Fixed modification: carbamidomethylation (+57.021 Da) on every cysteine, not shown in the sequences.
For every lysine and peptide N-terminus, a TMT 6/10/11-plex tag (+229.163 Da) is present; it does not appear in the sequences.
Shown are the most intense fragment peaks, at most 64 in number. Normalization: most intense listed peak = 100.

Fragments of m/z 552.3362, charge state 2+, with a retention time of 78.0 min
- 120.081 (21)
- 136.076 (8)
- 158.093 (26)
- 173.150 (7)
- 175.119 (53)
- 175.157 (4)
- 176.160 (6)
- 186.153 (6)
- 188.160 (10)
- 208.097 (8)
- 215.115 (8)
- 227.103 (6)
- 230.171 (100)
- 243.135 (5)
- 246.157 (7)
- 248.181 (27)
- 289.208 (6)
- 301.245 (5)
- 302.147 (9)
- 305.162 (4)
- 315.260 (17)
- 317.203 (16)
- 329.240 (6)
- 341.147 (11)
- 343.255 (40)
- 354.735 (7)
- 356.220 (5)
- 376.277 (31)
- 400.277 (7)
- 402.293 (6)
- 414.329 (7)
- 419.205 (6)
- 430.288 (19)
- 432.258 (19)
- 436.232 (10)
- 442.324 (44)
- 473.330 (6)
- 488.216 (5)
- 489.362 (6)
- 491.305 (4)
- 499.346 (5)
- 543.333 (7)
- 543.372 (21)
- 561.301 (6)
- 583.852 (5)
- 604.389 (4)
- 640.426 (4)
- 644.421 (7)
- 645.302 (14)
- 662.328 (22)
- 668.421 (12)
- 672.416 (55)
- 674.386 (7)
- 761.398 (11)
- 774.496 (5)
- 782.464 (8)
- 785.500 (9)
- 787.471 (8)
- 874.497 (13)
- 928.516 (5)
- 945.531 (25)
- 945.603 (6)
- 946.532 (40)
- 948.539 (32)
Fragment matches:
m/z 230.17: tag ion
m/z 672.42: b4
m/z 175.12: y1
m/z 158.09: y1-NH3
m/z 543.37: b3
m/z 430.29: b2
m/z 432.26: y4
m/z 317.20: b1
m/z 302.15: y3-NH3
m/z 785.50: b5
m/z 787.47: y7
m/z 215.12: y2-NH3
m/z 674.39: y6
m/z 644.42: a4
m/z 543.33: prec-H2O^2
m/z 561.30: y5
m/z 289.21: a1
m/z 402.29: a2
m/z 356.22: internal LLE
Top candidate: SLLEISGR
Reliability: secure
PTMs: only the fixed ones | Mass error: +2.7 ppm | Intensity explained: 41% | Bonds covered: 6 of 7 | Protein match: MTOR-associated protein MEAK7 (Meak7, Q8K0P3) | Location: 433-440 | Taxon: Mus musculus | Measured neutral mass: 1102.658 Da
Probable second peptide in the scan: LVPENFR (2+, m/z 552.33): y3 436.23, b2 442.32, y5 662.33, b4 668.42, y6 761.40, b5 782.46

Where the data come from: The sample analysed here came from Mus musculus. Sample conditions: material: spinal cord, Triton X-100 insoluble fraction; extract: 0.5% Triton X-100 insoluble fraction. Digestion of the proteins employed trypsin. Data acquired on Orbitrap Fusion Lumos.